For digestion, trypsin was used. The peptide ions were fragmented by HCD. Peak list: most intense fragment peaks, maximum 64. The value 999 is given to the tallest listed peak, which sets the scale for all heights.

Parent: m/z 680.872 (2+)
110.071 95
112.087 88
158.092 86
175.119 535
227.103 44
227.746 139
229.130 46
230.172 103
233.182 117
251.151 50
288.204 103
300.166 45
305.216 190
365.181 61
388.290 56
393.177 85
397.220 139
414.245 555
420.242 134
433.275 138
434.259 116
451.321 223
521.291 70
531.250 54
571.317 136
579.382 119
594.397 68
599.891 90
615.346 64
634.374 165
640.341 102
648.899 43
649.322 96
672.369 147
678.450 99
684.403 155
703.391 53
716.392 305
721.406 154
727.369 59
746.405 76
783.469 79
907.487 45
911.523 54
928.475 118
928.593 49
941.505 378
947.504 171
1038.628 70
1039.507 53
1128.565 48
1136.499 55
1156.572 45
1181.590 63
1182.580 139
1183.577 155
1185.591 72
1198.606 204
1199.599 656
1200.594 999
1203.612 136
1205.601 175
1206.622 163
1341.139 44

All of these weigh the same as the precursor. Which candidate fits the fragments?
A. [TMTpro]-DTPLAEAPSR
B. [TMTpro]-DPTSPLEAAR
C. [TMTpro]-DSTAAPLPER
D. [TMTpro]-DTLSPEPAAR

Answer: D ([TMTpro]-DTLSPEPAAR). b and y ions with a match: 4 for A, 3 for B, 3 for C and 10 for D.

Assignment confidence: 99%
Matched peaks: [(112.087, "imm(R-NH3)"), (158.092, "y_1-NH3+"), (175.119, "y_1+"), (229.130, "y_2-NH3+"), (300.166, "y_3-NH3+"), (305.216, "tag ion"), (397.220, "y_4-NH3+"), (414.245, "y_4+"), (420.242, "b_1+"), (521.291, "b_2+"), (634.374, "b_3+"), (640.341, "y_6+"), (703.391, "b_4-H2O+"), (721.406, "b_4+"), (727.369, "y_7+"), (941.505, "y_9+"), (947.504, "b_6+")]